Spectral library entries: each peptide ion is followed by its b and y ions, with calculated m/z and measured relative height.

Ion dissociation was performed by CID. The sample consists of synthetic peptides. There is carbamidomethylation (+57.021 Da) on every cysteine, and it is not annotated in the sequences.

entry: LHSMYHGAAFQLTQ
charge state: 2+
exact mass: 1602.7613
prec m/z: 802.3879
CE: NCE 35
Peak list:
248.124: 50 (y2)
251.150: 50 (b2)
338.182: 20 (b3)
361.208: 40 (y3)
489.267: 60 (y4)
558.258: 20 (b10^2)
622.287: 240 (b11^2)
632.286: 40 (b5)
633.800: 10 (y11^2)
636.335: 60 (y5)
678.830: 480 (b12^2)
707.372: 110 (y6)
729.353: 1000 (b13^2)
745.846: 60 (y13^2)
769.345: 80 (b6)
826.366: 20 (b7)
835.431: 30 (y8)
897.404: 110 (b8)
968.441: 150 (b9)
972.490: 50 (y9)
1115.509: 190 (b10)
1135.553: 20 (y10)
1243.568: 170 (b11)
1266.594: 30 (y11)
1353.626: 130 (y12)
1356.652: 210 (b12)
1457.699: 30 (b13)
END

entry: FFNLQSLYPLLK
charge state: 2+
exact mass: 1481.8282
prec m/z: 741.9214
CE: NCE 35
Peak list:
260.197: 40 (y2)
295.144: 80 (b2)
373.281: 20 (y3)
409.187: 250 (b3)
470.334: 1000 (y4)
522.271: 200 (b4)
594.853: 50 (y10^2)
633.397: 750 (y5)
650.330: 210 (b5)
668.387: 30 (y11^2)
746.481: 60 (y6)
833.513: 970 (y7)
850.446: 120 (b7)
961.572: 600 (y8)
1013.509: 290 (b8)
1074.656: 160 (y9)
1188.699: 210 (y10)
1223.646: 40 (b10)
1336.730: 110 (b11)
END

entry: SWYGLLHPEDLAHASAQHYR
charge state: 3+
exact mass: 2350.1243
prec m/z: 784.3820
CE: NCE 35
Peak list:
274.119: 80 (b2)
338.182: 30 (y2)
381.188: 10 (y6^2)
416.707: 10 (y7^2)
437.182: 20 (b3)
475.241: 50 (y3)
477.745: 30 (b8^2)
485.236: 130 (y8^2)
494.203: 60 (b4)
520.755: 20 (y9^2)
542.267: 20 (b9^2)
577.297: 200 (y10^2)
603.300: 50 (y4)
607.287: 70 (b5)
634.810: 40 (y11^2)
656.322: 10 (b11^2)
674.337: 70 (y5)
691.841: 40 (b12^2)
699.331: 60 (y12^2)
720.372: 60 (b6)
747.858: 1000 (y13^2)
760.370: 160 (b13^2)
761.369: 330 (y6)
795.889: 70 (b14^2)
816.387: 800 (y14^2)
832.406: 220 (y7)
839.405: 80 (b15^2)
857.430: 200 (b7)
872.929: 580 (y15^2)
874.923: 50 (b16^2)
929.471: 130 (y16^2)
938.952: 50 (b17^2)
957.982: 660 (y17^2)
969.465: 80 (y8)
1007.482: 40 (b18^2)
1039.514: 750 (y18^2)
1040.502: 280 (y9)
1083.526: 20 (b9)
1089.014: 20 (b19^2)
1153.586: 30 (y10)
1198.553: 110 (b10)
1268.613: 20 (y11)
1311.637: 10 (b11)
1382.674: 90 (b12)
1397.656: 10 (y12)
1494.708: 40 (y13)
1519.733: 10 (b13)
END

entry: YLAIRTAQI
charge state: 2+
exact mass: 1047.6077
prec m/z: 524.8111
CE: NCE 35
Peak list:
260.160: 70 (y2)
277.155: 420 (b2)
294.677: 30 (y5^2)
331.198: 10 (y3)
348.192: 170 (b3)
386.737: 40 (y7^2)
395.235: 20 (b7^2)
432.245: 50 (y4)
443.279: 10 (y8^2)
459.264: 720 (b8^2)
461.276: 90 (b4)
588.346: 240 (y5)
617.377: 100 (b5)
701.430: 210 (y6)
718.425: 30 (b6)
772.468: 1000 (y7)
789.462: 210 (b7)
885.552: 30 (y8)
917.520: 150 (b8)
END

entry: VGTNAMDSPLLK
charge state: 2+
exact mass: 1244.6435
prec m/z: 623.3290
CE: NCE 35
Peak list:
258.145: 40 (b3)
260.197: 40 (y2)
372.188: 40 (b4)
373.281: 20 (y3)
443.225: 130 (b5)
470.334: 240 (y4)
494.760: 20 (y9^2)
545.284: 140 (y10^2)
557.366: 500 (y5)
574.265: 170 (b6)
672.393: 670 (y6)
689.292: 180 (b7)
776.324: 60 (b8)
803.433: 1000 (y7)
874.470: 340 (y8)
986.461: 40 (b10)
988.513: 190 (y9)
1089.561: 30 (y10)
1099.545: 120 (b11)
1146.582: 60 (y11)
END

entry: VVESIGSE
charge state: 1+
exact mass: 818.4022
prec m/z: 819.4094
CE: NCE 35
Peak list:
292.114: 156 (y3)
328.187: 111 (b3)
405.198: 422 (y4)
415.219: 244 (b4)
492.230: 689 (y5)
528.303: 1000 (b5)
585.324: 711 (b6)
621.273: 844 (y6)
672.356: 822 (b7)
720.341: 67 (y7)
END

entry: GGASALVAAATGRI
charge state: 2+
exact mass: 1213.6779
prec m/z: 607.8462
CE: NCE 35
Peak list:
288.203: 20 (y2)
344.156: 10 (b5)
345.224: 90 (y3)
446.272: 120 (y4)
457.241: 50 (b6)
517.309: 90 (y5)
542.299: 1000 (b13^2)
550.825: 10 (y12^2)
556.309: 70 (b7)
579.336: 10 (y13^2)
588.346: 70 (y6)
627.346: 80 (b8)
659.383: 90 (y7)
698.383: 90 (b9)
758.452: 60 (y8)
769.420: 100 (b10)
870.468: 70 (b11)
871.536: 60 (y9)
927.489: 20 (b12)
1083.591: 20 (b13)
END

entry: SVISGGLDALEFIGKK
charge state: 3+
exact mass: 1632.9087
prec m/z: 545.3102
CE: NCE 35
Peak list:
187.108: 40 (b2)
300.192: 10 (b3)
624.353: 40 (y12^2)
667.869: 200 (y13^2)
724.411: 1000 (y14^2)
END

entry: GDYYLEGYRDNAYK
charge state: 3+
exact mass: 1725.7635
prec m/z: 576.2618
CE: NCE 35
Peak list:
173.056: 10 (b2)
336.119: 50 (b3)
383.696: 20 (y6^2)
465.227: 20 (y7^2)
493.738: 80 (y8^2)
499.182: 40 (b4)
558.259: 240 (y9^2)
559.251: 30 (b9^2)
612.266: 30 (b5)
614.801: 1000 (y10^2)
696.333: 600 (y11^2)
741.309: 20 (b6)
777.865: 680 (y12^2)
END

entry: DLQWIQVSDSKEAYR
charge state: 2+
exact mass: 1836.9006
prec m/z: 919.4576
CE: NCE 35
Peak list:
338.182: 40 (y2)
357.177: 150 (b3)
409.219: 110 (y3)
538.262: 120 (y4)
543.256: 300 (b4)
591.791: 20 (y10^2)
648.333: 80 (y11^2)
656.340: 210 (b5)
666.357: 60 (y5)
715.352: 20 (b12^2)
741.373: 400 (y12^2)
753.389: 480 (y6)
784.399: 100 (b6)
805.402: 330 (y13^2)
832.402: 30 (b14^2)
861.944: 320 (y14^2)
868.416: 220 (y7)
883.467: 240 (b7)
955.448: 760 (y8)
970.499: 20 (b8)
1054.516: 500 (y9)
1085.526: 60 (b9)
1172.558: 20 (b10)
1182.575: 1000 (y10)
1295.659: 520 (y11)
1429.696: 80 (b12)
1481.738: 250 (y12)
1500.733: 30 (b13)
1609.797: 20 (y13)
1663.796: 40 (b14)
END

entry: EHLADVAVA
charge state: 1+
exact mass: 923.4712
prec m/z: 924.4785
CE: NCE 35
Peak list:
566.257: 30 (b5)
665.325: 270 (b6)
736.362: 410 (b7)
795.436: 10 (y8)
835.431: 1000 (b8)
END

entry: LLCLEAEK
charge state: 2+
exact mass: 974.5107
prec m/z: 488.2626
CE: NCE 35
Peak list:
227.175: 210 (b2)
347.193: 30 (y3)
375.179: 110 (y6^2)
387.206: 110 (b3)
431.721: 30 (y7^2)
476.235: 40 (y4)
589.319: 150 (y5)
629.333: 20 (b5)
700.370: 10 (b6)
749.350: 1000 (y6)
829.412: 30 (b7)
862.434: 40 (y7)
END